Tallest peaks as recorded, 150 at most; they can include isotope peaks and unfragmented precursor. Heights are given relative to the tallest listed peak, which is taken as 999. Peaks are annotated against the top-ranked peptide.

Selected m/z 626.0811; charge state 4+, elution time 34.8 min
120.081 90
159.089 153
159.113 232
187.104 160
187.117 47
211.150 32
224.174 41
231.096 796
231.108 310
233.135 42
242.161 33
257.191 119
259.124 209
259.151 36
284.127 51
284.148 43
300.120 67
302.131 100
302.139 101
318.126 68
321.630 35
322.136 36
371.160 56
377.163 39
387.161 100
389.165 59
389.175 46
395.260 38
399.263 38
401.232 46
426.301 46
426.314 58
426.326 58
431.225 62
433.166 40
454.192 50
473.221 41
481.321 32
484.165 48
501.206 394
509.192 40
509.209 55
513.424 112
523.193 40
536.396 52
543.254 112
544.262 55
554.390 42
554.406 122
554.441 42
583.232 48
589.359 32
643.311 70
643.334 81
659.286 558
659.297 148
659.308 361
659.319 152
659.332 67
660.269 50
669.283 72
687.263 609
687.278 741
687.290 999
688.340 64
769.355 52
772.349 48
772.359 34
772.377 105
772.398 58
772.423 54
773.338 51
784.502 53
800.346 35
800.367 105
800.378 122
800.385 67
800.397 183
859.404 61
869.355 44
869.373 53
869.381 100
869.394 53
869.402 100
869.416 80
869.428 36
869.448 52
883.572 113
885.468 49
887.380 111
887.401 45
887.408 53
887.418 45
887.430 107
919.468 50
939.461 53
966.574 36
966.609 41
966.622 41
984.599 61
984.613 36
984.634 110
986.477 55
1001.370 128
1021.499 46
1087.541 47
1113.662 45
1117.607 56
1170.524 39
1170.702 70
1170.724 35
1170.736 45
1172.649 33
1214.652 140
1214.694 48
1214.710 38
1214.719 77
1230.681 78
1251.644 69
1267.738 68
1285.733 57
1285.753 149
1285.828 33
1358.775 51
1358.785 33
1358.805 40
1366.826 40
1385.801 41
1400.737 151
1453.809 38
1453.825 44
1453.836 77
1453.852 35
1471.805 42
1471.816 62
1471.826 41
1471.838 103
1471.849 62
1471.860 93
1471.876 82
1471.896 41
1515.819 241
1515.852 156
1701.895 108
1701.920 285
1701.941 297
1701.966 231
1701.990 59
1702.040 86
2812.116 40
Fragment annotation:
231.10 y2
784.50 y7
1113.66 y10
1214.69 y11
1515.82 y14
1701.92 y16
387.16 b3
501.21 b4
687.29 b5
800.37 b6
887.41 b7
986.48 b8
859.40 b15²⁺
669.28 b5-H2O
869.39 b7-H2O
1170.52 b10-H2O
659.29 a5
772.38 a6
284.13 internal-SVD-H2O
300.12 internal-TSE-H2O
302.13 internal-SVD
318.13 internal-TSE
389.17 internal-SVDS
426.30 internal-IKLA
159.09 Imm-W
Peptide call: DRDNWISVDSVTSEIKLAKLPD - strong, 90%
Modified residues: none | Mass error: +5.7 ppm | Bond coverage: 10 of 21 | From protein: Desmoglein-2 (DSG2, Q14126) | Protein's organism: Homo sapiens | Neutral mass: 2500.295 Da

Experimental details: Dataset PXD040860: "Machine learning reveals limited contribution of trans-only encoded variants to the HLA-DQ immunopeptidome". Sample species: Homo sapiens. Conditions of this sample: run type: fraction series; strain: IHW09060; material: HLA-homozygous B lymphoblastoid cells; medium: RPMI with 15% fetal bovine serum and sodium pyruvate; extract: HLA-DQ-bound peptides (SPVL3 antibody affinity eluate); fraction: RP-HPLC fraction 24. Sample preparation did not include digestion with a protease. Tandem mass spectra were obtained on TripleTOF 5600.